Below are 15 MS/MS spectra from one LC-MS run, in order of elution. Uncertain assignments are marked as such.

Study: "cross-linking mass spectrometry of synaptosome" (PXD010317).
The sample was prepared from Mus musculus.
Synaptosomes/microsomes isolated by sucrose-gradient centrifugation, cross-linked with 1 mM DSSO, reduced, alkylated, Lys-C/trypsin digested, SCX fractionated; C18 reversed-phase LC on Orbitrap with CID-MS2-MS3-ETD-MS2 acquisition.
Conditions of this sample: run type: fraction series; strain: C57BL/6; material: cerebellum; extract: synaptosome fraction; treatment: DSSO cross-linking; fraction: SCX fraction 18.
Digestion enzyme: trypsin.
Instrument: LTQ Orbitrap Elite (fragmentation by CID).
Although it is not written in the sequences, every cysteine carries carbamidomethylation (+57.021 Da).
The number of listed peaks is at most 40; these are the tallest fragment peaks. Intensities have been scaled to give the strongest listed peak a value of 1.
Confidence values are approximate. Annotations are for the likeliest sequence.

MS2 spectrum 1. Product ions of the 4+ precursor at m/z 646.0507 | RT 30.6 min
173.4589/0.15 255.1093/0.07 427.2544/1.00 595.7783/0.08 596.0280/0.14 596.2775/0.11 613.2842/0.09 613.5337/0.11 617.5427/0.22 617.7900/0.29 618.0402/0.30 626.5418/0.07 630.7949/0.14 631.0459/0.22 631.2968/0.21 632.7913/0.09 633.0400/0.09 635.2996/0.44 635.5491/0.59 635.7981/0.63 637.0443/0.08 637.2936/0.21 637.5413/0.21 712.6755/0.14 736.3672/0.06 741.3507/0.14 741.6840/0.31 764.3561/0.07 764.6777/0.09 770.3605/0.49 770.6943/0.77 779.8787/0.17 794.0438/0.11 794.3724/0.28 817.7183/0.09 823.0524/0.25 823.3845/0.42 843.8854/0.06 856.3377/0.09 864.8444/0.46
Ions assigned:
427.25 → y_7++
736.37 → y_13++
779.88 → y_14++
741.35 → y_20+++
770.36 → y_21+++
794.04 → y_22+++
595.78 → y_22++++
823.05 → y_23+++
617.54 → y_23++++
864.84 → b_17++
255.11 → b_3-H2O
856.34 → b_17-NH3++
596.03 → y_22++++ M+1
596.28 → y_22++++ M+2
617.79 → y_23++++ M+1
618.04 → y_23++++ M+2
741.68 → y_20+++ M+1
770.69 → y_21+++ M+1
794.37 → y_22+++ M+1
823.38 → y_23+++ M+1
Proposed peptide: (carb)-ASASSSHHSQSSSQNSDPSRPLQR, doubtful

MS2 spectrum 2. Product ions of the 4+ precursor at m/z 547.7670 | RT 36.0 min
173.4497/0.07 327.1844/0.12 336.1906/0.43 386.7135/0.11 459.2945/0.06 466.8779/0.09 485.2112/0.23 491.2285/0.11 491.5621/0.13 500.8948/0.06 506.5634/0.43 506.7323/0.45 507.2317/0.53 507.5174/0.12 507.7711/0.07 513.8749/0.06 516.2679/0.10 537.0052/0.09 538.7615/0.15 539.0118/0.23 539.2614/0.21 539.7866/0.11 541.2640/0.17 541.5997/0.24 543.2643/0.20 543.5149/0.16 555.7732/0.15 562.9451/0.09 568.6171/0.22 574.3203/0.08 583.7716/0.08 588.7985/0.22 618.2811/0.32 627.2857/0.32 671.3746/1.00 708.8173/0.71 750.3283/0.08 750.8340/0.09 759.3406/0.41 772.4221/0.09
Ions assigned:
459.29 → y_4
574.32 → y_5
671.37 → y_6
336.19 → y_6++
772.42 → y_7
386.71 → y_7++
588.80 → y_11++
568.62 → y_16+++
485.21 → b_4
506.73 → b_9++
583.77 → b_11++
627.29 → b_12++
708.82 → b_13++
759.34 → b_14++
506.56 → b_14+++
327.18 → y_6-H2O++
618.28 → b_12-H2O++
750.83 → b_14-NH3++
543.26 → precursor-H2O++++
543.51 → precursor-NH3++++
507.23 → b_9++ M+1
Proposed peptide: (fo)-GRQDAGRQDPGSYTPDSKPK, doubtful

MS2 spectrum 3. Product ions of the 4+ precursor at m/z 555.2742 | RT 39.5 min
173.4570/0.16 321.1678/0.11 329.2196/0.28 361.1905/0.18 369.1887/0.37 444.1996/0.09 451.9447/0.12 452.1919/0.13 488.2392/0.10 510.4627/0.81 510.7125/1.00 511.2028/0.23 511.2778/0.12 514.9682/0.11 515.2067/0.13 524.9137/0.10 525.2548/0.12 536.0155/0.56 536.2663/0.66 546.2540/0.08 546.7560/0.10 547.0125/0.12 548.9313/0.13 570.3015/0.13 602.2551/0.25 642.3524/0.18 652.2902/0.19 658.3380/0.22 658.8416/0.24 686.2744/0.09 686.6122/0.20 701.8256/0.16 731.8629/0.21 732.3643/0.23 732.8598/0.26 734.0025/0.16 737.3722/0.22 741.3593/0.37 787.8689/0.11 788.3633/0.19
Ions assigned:
511.28 → y_4
737.37 → y_6
369.19 → y_6++
525.25 → y_9++
731.86 → y_13++
488.24 → y_13+++
570.30 → b_4
741.36 → b_13++
787.87 → y_14-NH3++
732.36 → y_13++ M+1
732.86 → y_13++ M+2
788.36 → y_14-NH3++ M+1
Proposed peptide: (carb)-RLEQGEGEARPSQPEAQHR, doubtful

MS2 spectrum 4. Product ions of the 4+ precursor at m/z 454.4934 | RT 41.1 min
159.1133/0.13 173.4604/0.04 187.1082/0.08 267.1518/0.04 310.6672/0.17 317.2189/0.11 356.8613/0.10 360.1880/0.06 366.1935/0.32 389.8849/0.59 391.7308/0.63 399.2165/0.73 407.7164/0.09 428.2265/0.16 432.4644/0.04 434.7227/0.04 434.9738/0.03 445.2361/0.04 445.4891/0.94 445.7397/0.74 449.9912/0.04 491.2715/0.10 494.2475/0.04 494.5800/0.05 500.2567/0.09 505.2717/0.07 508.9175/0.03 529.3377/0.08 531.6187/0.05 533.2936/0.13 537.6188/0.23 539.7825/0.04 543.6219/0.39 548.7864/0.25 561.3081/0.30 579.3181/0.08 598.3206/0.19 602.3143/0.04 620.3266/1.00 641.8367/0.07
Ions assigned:
317.22 → y_3
159.11 → y_3++
533.29 → y_5
267.15 → y_5++
620.33 → y_6
310.67 → y_6++
543.62 → y_16+++
187.11 → b_2
500.26 → b_10++
548.79 → b_11++
366.19 → b_11+++
598.32 → b_12++
399.22 → b_12+++
641.84 → b_13++
428.23 → b_13+++
602.31 → y_6-H2O
539.78 → b_11-H2O++
449.99 → precursor-H2O++++
Proposed peptide: SVAEKN(deam)KGPSPVSSEGIK, leaning

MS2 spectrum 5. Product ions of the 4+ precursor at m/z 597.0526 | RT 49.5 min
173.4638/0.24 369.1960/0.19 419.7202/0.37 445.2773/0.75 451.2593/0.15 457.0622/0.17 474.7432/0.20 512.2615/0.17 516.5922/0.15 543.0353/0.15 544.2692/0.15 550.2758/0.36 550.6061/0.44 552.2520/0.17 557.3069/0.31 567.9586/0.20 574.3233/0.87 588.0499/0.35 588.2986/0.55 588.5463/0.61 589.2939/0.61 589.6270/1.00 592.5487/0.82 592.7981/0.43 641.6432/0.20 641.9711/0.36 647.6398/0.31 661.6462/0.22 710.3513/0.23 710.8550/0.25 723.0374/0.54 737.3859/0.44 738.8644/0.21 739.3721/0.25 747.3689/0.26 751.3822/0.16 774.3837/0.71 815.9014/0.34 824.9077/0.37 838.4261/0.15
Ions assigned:
445.28 → y_4
574.32 → y_5
737.39 → y_6
369.20 → y_6++
838.43 → y_7
419.72 → y_7++
710.35 → b_13++
738.86 → b_14++
774.38 → b_15++
516.59 → b_15+++
824.91 → b_16++
550.28 → b_16+++
647.64 → b_18+++
474.74 → y_9-H2O++
815.90 → b_16-H2O++
592.55 → precursor-H2O++++
592.80 → precursor-NH3++++
550.61 → b_16+++ M+1
710.86 → b_13++ M+1
739.37 → b_14++ M+1
Proposed peptide: AEGTAPRRPQPEEGATYEGIQK, fairly confident
Molecular formula: C101H161N31O36
Calculated monoisotopic mass: 2384.1721 Da
Matched intensity: 54%

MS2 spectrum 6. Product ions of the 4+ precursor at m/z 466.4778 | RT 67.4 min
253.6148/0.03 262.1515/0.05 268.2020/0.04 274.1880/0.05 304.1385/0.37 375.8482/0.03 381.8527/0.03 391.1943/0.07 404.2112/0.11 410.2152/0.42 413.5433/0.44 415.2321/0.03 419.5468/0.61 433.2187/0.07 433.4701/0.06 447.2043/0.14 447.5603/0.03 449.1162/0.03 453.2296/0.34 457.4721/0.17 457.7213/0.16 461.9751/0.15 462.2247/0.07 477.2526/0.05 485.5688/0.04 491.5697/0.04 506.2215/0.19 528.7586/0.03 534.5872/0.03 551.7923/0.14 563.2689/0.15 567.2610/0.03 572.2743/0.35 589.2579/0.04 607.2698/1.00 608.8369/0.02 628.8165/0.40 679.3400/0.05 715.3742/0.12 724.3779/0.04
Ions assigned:
262.15 → y_2
391.19 → y_3
506.22 → y_4
253.61 → y_4++
607.27 → y_5
304.14 → y_5++
528.76 → b_8++
572.27 → b_9++
381.85 → b_9+++
628.82 → b_10++
419.55 → b_10+++
679.34 → b_11++
453.23 → b_11+++
491.57 → b_12+++
534.59 → b_13+++
589.26 → y_5-H2O
563.27 → b_9-H2O++
461.98 → precursor-H2O++++
462.22 → precursor-NH3++++
Proposed peptide: N(deam)EREREIQSITDESR, leaning; NEREREIQ(deam)SITDESR, doubtful

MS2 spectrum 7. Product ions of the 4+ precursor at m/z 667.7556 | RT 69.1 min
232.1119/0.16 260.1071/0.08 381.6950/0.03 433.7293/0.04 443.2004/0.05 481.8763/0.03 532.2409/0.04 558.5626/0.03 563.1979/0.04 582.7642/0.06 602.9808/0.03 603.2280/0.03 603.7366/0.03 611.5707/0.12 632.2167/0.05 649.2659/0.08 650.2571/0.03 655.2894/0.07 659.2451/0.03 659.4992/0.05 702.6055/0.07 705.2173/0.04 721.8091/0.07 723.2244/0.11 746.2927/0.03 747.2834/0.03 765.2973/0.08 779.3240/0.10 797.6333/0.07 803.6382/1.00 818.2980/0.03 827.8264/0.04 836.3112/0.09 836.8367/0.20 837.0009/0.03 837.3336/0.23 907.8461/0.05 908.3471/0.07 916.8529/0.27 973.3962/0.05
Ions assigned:
381.70 → y_5++
532.24 → y_8++
582.76 → y_9++
443.20 → y_10+++
721.81 → y_11++
779.32 → y_12++
836.84 → y_13++
916.85 → y_14++
611.57 → y_14+++
973.40 → y_15++
649.27 → y_15+++
702.61 → y_16+++
746.29 → y_17+++
765.30 → y_18+++
803.64 → y_19+++
602.98 → y_19++++
260.11 → b_2
563.20 → b_5
723.22 → b_6
836.31 → b_7
655.29 → y_10-H2O++
827.83 → y_13-H2O++
907.85 → y_14-H2O++
908.35 → y_14-NH3++
705.22 → b_6-H2O
818.30 → b_7-H2O
232.11 → a_2
603.23 → y_19++++ M+1
837.33 → y_13++ M+1
Proposed peptide: CVN(deam)GMCICDDDYTGEDCRDRR, fairly confident
Molecular formula: C100H158N34O42S5
Calculated monoisotopic mass: 2666.9876 Da
Matched intensity: 89%

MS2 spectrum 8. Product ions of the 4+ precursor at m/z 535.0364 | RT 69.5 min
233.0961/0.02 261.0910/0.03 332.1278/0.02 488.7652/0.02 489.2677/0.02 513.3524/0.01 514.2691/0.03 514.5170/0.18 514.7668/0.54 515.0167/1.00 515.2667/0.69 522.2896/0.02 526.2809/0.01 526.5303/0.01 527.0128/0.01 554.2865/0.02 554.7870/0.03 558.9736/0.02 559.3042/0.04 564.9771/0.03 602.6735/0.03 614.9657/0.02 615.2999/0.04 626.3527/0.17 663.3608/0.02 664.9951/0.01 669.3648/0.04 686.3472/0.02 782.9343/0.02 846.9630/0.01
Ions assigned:
513.35 → y_4
782.93 → y_14++
522.29 → y_14+++
846.96 → y_15++
564.98 → y_15+++
602.67 → y_16+++
626.35 → y_17+++
669.36 → y_18+++
261.09 → b_2
332.13 → b_3
233.10 → a_2
Proposed peptide: MEALQSQALHATSQQPLRK, fairly confident
Molecular formula: C90H153N29O29S
Calculated monoisotopic mass: 2136.1110 Da
Matched intensity: 13%

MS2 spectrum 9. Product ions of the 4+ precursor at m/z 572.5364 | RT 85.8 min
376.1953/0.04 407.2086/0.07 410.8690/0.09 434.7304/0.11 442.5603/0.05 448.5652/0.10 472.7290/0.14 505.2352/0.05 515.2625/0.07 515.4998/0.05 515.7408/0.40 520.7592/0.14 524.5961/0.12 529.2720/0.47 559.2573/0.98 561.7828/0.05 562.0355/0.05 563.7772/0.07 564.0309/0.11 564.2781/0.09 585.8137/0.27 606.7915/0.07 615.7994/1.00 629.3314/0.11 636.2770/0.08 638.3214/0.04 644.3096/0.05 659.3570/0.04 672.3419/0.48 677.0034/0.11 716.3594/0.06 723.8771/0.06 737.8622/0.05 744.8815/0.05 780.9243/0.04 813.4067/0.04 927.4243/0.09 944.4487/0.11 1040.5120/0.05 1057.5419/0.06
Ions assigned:
376.20 → y_4
505.24 → y_5
636.28 → y_6
515.74 → y_10++
559.26 → y_11++
615.80 → y_12++
410.87 → y_12+++
672.34 → y_13++
448.57 → y_13+++
737.86 → y_14++
524.60 → y_15+++
677.00 → y_19+++
716.36 → b_6
813.41 → b_7
407.21 → b_7++
944.45 → b_8
472.73 → b_8++
1057.54 → b_9
529.27 → b_9++
585.81 → b_10++
629.33 → b_11++
606.79 → y_12-H2O++
927.42 → b_8-NH3
1040.51 → b_9-NH3
520.76 → b_9-NH3++
Proposed peptide: (carb)-KSVDKDPMLLSGTHVMEGSGR, tentative; K(carb)SVDKDPMLLSGTHVMEGSGR, doubtful; KSVDK(carb)DPMLLSGTHVMEGSGR, doubtful

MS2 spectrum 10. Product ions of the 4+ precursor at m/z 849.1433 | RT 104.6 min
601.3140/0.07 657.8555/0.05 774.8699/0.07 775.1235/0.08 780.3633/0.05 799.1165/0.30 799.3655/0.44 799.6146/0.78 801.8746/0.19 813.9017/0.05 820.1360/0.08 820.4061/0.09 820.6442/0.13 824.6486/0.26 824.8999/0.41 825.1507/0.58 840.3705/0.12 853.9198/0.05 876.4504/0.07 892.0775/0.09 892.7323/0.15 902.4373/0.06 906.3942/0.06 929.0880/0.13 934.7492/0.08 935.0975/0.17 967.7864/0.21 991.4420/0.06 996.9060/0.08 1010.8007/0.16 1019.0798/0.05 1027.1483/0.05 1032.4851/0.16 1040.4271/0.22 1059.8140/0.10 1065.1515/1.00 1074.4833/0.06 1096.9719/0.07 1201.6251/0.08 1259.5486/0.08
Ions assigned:
996.91 → y_15++
1040.43 → y_16++
1096.97 → y_17++
1259.55 → y_20++
892.08 → y_21+++
934.75 → y_22+++
967.79 → y_23+++
1010.80 → y_24+++
1065.15 → y_25+++
799.12 → y_25++++
876.45 → b_7
1201.63 → b_10
601.31 → b_10++
657.86 → b_11++
801.87 → y_13-H3PO4++
991.44 → y_16-H3PO4++
824.65 → precursor-H3PO4++++
799.37 → y_25++++ M+1
799.61 → y_25++++ M+2
824.90 → precursor-H3PO4++++ M+1
825.15 → precursor-H3PO4++++ M+2
Proposed peptide: SIYEVQRPDLISYEPHSRYTS(ph)DEMLER, tentative; SIYEVQRPDLISYEPHSRYT(ph)SDEMLER, doubtful; SIYEVQRPDLISYEPHS(ph)RYTSDEMLER, doubtful

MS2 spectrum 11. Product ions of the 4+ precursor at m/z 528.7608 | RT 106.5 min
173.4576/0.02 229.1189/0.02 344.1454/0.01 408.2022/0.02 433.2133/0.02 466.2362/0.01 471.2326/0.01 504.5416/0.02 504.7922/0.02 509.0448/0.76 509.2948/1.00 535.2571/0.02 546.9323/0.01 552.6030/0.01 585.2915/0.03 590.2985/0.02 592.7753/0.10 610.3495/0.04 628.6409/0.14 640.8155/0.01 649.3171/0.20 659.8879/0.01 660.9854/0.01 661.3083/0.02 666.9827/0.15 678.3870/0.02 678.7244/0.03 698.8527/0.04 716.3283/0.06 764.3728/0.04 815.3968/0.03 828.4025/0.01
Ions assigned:
471.23 → y_7++
535.26 → y_8++
592.78 → y_9++
649.32 → y_10++
433.21 → y_10+++
698.85 → y_11++
466.24 → y_11+++
764.37 → y_12++
828.40 → y_13++
552.60 → y_13+++
590.30 → y_14+++
628.64 → y_15+++
666.98 → y_16+++
229.12 → b_2
344.15 → b_3
585.29 → b_5
716.33 → b_6
815.40 → b_7
Proposed peptide: IDDLQMVLN(deam)QTEDHRQR, fairly confident
Molecular formula: C86H142N28O32S
Calculated monoisotopic mass: 2111.0066 Da
Matched intensity: 32%

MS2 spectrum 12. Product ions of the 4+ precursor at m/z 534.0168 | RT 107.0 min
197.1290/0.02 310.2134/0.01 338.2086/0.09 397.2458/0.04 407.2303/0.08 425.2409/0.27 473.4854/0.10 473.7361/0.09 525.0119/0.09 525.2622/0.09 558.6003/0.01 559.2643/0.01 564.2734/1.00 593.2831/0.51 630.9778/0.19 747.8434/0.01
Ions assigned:
747.84 → y_12++
564.27 → y_14+++
593.28 → y_15+++
630.98 → y_16+++
473.49 → y_16++++
338.21 → b_3-H2O
425.24 → b_4-H2O
197.13 → internal PV
397.25 → internal LSPV
473.74 → y_16++++ M+1
Proposed peptide: EILSPVDIIDRNN(deam)HHNM(ox)V, doubtful; EILSPVDIIDRN(deam)NHHNM(ox)V, doubtful; EILSPVDIIDRNNHHN(deam)M(ox)V, doubtful

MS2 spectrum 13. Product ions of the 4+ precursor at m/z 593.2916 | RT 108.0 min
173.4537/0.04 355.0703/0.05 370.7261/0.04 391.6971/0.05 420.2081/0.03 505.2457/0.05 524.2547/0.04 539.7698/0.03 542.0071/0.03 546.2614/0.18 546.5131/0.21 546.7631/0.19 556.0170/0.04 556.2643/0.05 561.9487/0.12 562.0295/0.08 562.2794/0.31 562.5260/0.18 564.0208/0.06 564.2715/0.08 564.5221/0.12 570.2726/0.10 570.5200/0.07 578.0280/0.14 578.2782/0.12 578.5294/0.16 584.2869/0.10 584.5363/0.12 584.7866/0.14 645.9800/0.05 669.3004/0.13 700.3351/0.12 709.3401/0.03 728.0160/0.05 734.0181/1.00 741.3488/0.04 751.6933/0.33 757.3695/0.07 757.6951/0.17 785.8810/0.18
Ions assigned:
370.73 → y_6++
757.37 → y_13++
505.25 → y_13+++
785.88 → y_14++
524.25 → y_14+++
561.95 → y_15+++
645.98 → y_17+++
700.34 → y_18+++
734.02 → y_19+++
757.70 → y_20+++
584.29 → b_11++
669.30 → b_6-H2O
391.70 → b_7-H2O++
420.21 → b_8-H2O++
584.79 → b_11++ M+1
Proposed peptide: VATYDHIGPNVCMGDHKPVFL, leaning

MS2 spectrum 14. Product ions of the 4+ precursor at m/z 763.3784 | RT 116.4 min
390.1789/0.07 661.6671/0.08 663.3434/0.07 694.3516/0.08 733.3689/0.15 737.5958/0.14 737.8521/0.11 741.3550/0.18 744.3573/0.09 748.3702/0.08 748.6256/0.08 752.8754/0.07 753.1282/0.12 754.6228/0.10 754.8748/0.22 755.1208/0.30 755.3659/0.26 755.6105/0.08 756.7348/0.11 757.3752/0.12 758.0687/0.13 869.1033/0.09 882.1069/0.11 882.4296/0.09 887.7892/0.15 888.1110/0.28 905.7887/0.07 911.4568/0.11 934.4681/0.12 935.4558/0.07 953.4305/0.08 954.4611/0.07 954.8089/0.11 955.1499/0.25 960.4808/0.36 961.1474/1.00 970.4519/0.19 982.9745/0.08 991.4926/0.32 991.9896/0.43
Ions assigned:
934.47 → y_16++
991.49 → y_17++
694.35 → y_18+++
911.46 → y_25+++
960.48 → y_26+++
390.18 → b_3
970.45 → b_9
982.97 → y_17-NH3++
953.43 → b_9-NH3
991.99 → y_17++ M+1
Proposed peptide: (carb)-QFAGPHFAAVNSNNEIIITDFHNHSVK, doubtful

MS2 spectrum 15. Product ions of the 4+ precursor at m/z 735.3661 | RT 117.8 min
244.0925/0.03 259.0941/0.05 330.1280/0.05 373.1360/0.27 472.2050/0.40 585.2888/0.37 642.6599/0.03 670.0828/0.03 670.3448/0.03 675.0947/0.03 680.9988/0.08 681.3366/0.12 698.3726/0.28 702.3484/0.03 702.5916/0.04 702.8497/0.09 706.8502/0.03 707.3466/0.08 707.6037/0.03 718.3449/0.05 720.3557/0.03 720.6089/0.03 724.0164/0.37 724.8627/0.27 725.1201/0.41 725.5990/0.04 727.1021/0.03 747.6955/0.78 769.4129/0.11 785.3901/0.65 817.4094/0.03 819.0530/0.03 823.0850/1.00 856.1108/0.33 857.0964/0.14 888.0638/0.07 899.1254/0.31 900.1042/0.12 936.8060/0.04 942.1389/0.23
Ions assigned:
642.66 → y_16+++
681.00 → y_17+++
724.02 → y_18+++
747.70 → y_19+++
785.39 → y_20+++
823.09 → y_21+++
856.11 → y_22+++
899.13 → y_23+++
942.14 → y_24+++
706.85 → y_24++++
244.09 → b_2
373.14 → b_3
472.21 → b_4
585.29 → b_5
698.37 → b_6
769.41 → b_7
259.09 → internal EE
681.34 → y_17+++ M+1
Proposed peptide: (carb)-AEEVILAEDETDVEQRHPFDGALRR, tentative